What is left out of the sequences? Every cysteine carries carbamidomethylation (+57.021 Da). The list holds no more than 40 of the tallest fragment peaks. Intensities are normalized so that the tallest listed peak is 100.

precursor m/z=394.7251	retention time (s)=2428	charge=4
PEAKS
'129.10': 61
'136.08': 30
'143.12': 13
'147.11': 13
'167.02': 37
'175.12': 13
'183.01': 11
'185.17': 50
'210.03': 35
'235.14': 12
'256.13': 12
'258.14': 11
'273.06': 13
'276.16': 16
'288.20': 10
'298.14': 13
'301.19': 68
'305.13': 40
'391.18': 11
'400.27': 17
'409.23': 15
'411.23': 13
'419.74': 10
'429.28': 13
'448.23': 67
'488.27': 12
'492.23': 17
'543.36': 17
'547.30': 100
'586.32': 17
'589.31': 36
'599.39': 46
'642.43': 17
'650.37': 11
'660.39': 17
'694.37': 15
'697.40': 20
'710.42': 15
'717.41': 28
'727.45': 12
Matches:
* IYKDSIEQGLKPGK	0.99
Molecular formula: C71H118N18O22
Theoretical neutral mass: 1574.8668 Da
Mass error: +2.8 ppm
Matched intensity: 31%
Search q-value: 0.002
From protein: Ketol-acid reductoisomerase (NADP(+)) (ilvC, Q3ZXI2)
Peak labels:
m/z 129.10: y1-H2O
m/z 136.08: imm. Y
m/z 147.11: y1
m/z 301.19: y3
m/z 419.74: y8-H2O++
m/z 429.28: y4
m/z 488.27: y13+++
m/z 586.32: y11++
m/z 599.39: y6
m/z 650.37: y12++
m/z 710.42: y7-NH3
m/z 727.45: y7

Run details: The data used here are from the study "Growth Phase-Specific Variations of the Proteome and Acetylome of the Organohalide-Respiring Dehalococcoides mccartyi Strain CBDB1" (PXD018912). Sample from Dehalococcoides mccartyi CBDB1. Conditions of this sample: strain: CBDB1; material: cells; medium: carbonate-buffered synthetic medium with acetate, hydrogen and 1,2,3-trichlorobenzene. The digest was prepared with trypsin.